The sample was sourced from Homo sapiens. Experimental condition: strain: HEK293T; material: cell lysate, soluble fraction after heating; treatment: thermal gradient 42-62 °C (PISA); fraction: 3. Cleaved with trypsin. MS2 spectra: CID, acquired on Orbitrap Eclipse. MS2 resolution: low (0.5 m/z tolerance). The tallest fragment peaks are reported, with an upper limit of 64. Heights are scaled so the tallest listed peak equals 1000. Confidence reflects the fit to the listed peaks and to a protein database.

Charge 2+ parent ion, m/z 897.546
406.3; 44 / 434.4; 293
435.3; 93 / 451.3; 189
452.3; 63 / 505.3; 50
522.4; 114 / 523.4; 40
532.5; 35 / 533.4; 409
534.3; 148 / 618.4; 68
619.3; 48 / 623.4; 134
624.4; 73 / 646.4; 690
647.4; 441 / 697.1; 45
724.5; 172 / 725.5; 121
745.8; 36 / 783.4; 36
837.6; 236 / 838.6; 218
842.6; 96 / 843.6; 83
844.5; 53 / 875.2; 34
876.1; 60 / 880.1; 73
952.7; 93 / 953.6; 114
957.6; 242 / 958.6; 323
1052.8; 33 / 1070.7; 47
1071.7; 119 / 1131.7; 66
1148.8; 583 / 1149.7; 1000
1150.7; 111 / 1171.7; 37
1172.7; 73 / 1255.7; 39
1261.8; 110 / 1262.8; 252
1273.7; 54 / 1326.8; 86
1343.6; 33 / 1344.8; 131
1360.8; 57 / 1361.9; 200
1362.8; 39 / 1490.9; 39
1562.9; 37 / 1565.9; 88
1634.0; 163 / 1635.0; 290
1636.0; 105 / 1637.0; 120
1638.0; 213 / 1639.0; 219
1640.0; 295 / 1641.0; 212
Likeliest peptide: [TMTpro]-EVLPVDITTAK[TMTpro] 0.99
Modifications: a TMTpro tag on the N-terminus and a TMTpro tag on K11
Calculated monoisotopic mass: 1793.0795 Da
Cleavages seen: 9 of 10
Taxon: Homo sapiens
Observed mass: 1793.077 Da
Stretches of unproven order: P4-V5
Labelled peaks:
ion	m/z
a1	406.3
b1	434.4
b1 iso1	435.3
y1	451.3
y1 iso1	452.3
y2	522.4
y2 iso1	523.4
b2	533.4
b2 iso1	534.3
a3	618.4
y3	623.4
y3 iso1	624.4
b3	646.4
y4	724.5
y5	837.6
b5	842.6
y6	952.7
b6	957.6
b7-H2O	1052.8
b7	1070.7
y8-NH3	1131.7
y8	1148.8
b8	1171.7
b9-NH3	1255.7
y9	1261.8
y10	1360.8